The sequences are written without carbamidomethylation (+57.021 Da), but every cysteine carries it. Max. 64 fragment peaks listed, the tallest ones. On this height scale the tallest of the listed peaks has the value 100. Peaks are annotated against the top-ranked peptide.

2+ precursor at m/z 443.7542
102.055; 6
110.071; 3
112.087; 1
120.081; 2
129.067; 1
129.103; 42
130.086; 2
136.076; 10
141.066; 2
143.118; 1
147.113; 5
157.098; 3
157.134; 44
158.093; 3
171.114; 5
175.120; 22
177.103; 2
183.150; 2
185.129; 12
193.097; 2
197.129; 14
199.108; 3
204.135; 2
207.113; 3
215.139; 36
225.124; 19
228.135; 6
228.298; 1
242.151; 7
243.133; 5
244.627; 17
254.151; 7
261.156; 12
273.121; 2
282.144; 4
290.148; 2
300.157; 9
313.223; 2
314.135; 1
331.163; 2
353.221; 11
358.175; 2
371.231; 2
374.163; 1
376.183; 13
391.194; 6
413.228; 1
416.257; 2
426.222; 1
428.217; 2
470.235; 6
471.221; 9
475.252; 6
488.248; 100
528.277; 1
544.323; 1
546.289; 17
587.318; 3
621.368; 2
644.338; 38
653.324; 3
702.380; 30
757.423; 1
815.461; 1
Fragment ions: 129.10 -> y_1-H2O, 130.09 -> y_1-NH3, 147.11 -> y_1, 157.13 -> a_2, 185.13 -> b_2, 204.14 -> y_2, 228.14 -> int(GVA), 242.15 -> b_3, 261.16 -> y_3, 358.18 -> y_4-H2O, 376.18 -> y_4, 475.25 -> y_5, 528.28 -> y_6-H2O, 546.29 -> y_6, 702.38 -> y_8, 815.46 -> y_9
Peptide matches:
#1 ALGVAVDGGK, confident
Molecular formula: C38H67N11O13 | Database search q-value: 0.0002 | From protein: Phosphoribosylformylglycinamidine synthase (A0A8R1WNH8) | Residues the ladder does not order: none

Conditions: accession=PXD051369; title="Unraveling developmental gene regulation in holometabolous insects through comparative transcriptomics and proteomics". This one is from Bombyx mori. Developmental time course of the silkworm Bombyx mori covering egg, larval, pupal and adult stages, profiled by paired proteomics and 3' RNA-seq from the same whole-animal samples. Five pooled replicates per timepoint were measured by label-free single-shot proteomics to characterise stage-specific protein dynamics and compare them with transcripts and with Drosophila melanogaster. Recorded for this sample: material: whole animal; time: pupa, day 3 post-pupation; stage: pupa. Cleavage enzyme: trypsin. Setup: Orbitrap Exploris 480, HCD.